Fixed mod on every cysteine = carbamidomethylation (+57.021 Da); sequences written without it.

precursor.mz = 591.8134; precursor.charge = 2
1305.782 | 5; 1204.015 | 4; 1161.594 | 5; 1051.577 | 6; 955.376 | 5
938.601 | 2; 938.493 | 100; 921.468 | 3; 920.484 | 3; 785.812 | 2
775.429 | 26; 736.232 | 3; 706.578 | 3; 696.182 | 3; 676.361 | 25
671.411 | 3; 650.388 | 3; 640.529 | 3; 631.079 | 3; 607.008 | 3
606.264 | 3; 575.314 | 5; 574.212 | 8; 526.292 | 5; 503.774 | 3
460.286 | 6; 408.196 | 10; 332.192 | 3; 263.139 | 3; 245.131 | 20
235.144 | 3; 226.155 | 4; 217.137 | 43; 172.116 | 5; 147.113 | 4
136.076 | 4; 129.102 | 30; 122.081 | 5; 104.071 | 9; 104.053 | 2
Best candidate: MIYVTDKGQK
Conf.: 0.99
Elemental formula: C52H87N13O16S
Precursor error: +0.7 ppm
Explained intensity: 79%
Bonds covered: 8 of 9
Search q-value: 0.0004
From protein: Probable arginine--tRNA ligase, mitochondrial (RARS2, Q5T160)
Residues: 342-351
Protein's organism: Homo sapiens
Residues whose order the peaks leave open: G8-Q9
Peak assignments: {"104.053": "imm M", "129.102": "y1-H2O+", "136.076": "imm Y", "147.113": "y1+", "217.137": "a2+", "235.144": "YV-CO internal", "245.131": "b2+", "263.139": "YV internal", "332.192": "y3+", "408.196": "b3+", "460.286": "y4+", "526.292": "y9++", "575.314": "y5+", "676.361": "y6+", "775.429": "y7+", "920.484": "y8-H2O+", "921.468": "y8-NH3+", "938.493": "y8+", "1051.577": "y9+"}

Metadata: Sample organism: Homo sapiens. Detergent lysis, W6/32 anti-HLA class I immunoprecipitation, acid elution, reversed-phase prefractionation pooled into two fractions (odd/even), nano-UPLC-MS/MS on Orbitrap Fusion Lumos, unspecific cleavage, label-free. These peptides were analyzed without prior protease digestion. Data were collected on Orbitrap Fusion Lumos.